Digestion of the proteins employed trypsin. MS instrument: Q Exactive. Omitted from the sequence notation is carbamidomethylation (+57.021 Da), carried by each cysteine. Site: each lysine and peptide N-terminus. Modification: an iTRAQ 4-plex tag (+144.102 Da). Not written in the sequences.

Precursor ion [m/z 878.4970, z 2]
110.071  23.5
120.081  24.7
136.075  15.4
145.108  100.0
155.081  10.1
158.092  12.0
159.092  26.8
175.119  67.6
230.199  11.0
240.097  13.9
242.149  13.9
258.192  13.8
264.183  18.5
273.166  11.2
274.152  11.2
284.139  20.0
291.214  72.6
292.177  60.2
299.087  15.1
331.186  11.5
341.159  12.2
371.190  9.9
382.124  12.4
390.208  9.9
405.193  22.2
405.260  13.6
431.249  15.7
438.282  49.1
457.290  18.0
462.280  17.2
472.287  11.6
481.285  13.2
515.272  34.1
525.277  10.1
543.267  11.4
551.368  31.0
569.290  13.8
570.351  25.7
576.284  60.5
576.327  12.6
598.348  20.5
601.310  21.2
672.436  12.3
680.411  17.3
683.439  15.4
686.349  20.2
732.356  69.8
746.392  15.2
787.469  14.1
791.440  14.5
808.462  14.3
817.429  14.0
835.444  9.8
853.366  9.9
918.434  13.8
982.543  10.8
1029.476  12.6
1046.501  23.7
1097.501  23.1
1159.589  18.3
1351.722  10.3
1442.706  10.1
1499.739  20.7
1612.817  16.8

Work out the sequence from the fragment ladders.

The precursor is at m/z 878.4970, its charge is 2+, and its neutral mass is 1754.979 Da.

y series | from C-terminus | start H2O + H+ (19.018):
y1 291.214: +272.196 = K(+144.10)
y2 438.282: +147.068 = F
y3 551.368: +113.086 = L/I
y4 680.411: +129.043 = E
y5 808.462: +128.051 = Q
y ion 1351.722: +543.260 = residues not identified by this step
Intact peptide (MH+) less the final y ion: 404.26 = a mass that would fit F + L/I, after taking off the terminal +144.10

b ladder, starting at 1.007 for a proton, read from the N-terminus:
b1 292.177: +291.170 = F with the terminal +144.10
b2 405.260: +113.083 = L/I
b3 462.280: +57.020 = G
b4 576.327: +114.047 = N
b ion 835.444: +259.117 = a mass that would fit C(+57.02) + V, or M + Q

The complement of y 808.462 lies 113.09 from b 835.444: L/I

The steps fix FLGN[259.117 Da]LQELFK, where a mass stands for residues that they leave open. L stands for leucine or isoleucine, which have the same mass.

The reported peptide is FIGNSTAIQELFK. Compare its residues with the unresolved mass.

259.117: STA, 259.117 by calculation
The whole peptide comes to 1754.981 Da, against 1754.979 measured.

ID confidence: almost certain
Labelled peaks:
  120.081 immonium F
  145.108 intact tag
  264.183 a1
  291.214 y1
  292.177 b1
  371.190 int IQE
  405.260 b2
  438.282 y2
  462.280 b3
  551.368 y3
  576.327 b4
  680.411 y4
  746.392 b6-H2O
  791.440 y5-NH3
  808.462 y5
  817.429 b7-H2O
  835.444 b7
  1351.722 y11